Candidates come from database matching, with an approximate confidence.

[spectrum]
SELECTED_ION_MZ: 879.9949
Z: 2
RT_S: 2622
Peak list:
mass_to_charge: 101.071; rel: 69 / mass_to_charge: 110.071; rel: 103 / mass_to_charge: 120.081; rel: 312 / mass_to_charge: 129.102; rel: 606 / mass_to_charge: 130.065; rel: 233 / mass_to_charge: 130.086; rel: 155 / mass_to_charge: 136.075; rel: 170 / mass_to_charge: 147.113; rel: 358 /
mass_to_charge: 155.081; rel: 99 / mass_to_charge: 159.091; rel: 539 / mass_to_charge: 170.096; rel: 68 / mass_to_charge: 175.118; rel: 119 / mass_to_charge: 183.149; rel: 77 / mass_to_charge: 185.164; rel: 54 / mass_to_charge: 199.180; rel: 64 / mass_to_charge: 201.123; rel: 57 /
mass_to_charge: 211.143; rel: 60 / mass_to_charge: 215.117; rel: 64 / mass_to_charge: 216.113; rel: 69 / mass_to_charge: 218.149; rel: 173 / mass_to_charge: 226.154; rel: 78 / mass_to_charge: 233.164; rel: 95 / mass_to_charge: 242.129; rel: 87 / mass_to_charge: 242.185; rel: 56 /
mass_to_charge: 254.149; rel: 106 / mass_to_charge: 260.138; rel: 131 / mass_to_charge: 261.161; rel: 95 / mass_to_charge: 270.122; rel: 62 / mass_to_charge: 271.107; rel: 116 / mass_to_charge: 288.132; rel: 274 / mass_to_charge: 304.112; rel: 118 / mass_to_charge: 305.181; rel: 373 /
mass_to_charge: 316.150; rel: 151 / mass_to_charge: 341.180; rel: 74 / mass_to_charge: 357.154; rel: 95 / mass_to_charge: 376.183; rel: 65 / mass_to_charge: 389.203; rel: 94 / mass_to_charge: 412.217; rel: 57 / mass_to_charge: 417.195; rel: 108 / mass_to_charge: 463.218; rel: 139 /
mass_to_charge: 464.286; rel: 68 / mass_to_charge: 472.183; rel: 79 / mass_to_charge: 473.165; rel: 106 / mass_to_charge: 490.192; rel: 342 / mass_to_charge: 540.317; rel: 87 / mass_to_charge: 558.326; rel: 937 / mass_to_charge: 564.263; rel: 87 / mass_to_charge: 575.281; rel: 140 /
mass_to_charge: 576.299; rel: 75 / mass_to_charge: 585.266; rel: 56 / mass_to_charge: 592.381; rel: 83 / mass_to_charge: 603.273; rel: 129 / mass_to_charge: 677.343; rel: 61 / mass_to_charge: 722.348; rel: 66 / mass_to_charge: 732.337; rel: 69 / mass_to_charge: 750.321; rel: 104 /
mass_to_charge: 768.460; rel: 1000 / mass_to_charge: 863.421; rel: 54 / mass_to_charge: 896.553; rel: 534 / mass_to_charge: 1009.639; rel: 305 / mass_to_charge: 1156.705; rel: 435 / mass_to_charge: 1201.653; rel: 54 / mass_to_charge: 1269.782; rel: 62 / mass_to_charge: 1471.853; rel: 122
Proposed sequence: WTSDIFIKPLPGVSAK
Assignment confidence: high, 99%
Not ruled out: none
Molecular formula: C84H131N19O22 | Theoretical neutral mass: 1757.9716 Da | Backbone bonds with an ion: 10 of 15 | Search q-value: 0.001 | Residues whose order the peaks leave open: W1-T2, S3-D4, P9-L10, P11-V13
Peak assignments: immonium F = 120.081, y1-H2O = 129.102, y1-NH3 = 130.086, y1 = 147.113, PG internal = 155.081, immonium W = 159.091, PL-CO internal = 183.149, y2-NH3 = 201.123, PL internal = 211.143, y2 = 218.149, KP internal = 226.154, IF-CO internal = 233.164, IK internal = 242.185, PGV internal = 254.149, a2 = 260.138, IF internal = 261.161, b2-H2O = 270.122, b2 = 288.132, TSD internal = 304.112, y3 = 305.181, SDI internal = 316.150, PGVS internal = 341.180, b3-H2O = 357.154, DIF internal = 376.183, PGVSA internal = 412.217, TSDI internal = 417.195, SDIF internal = 463.218, PLPGV internal = 464.286, b4-H2O = 472.183, b4 = 490.192, y6-H2O = 540.317, y6 = 558.326, a5 = 575.281, b5-H2O = 585.266, b5 = 603.273, b6-H2O = 732.337, y8 = 768.460, b7 = 863.421, y9 = 896.553, y10 = 1009.639, y11 = 1156.705, b10 = 1201.653, y12 = 1269.782, y14 = 1471.853

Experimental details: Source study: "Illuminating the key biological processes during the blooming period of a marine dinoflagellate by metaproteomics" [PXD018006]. The material is from Prorocentrum donghaiense. Conditions of this sample: material: cells (field phytoplankton); setting: coastal sea, dinoflagellate bloom area; extract: tryptic peptides, high-pH reversed-phase fraction. The proteins were cleaved with trypsin. Recorded with HCD fragmentation (instrument: Q Exactive HF).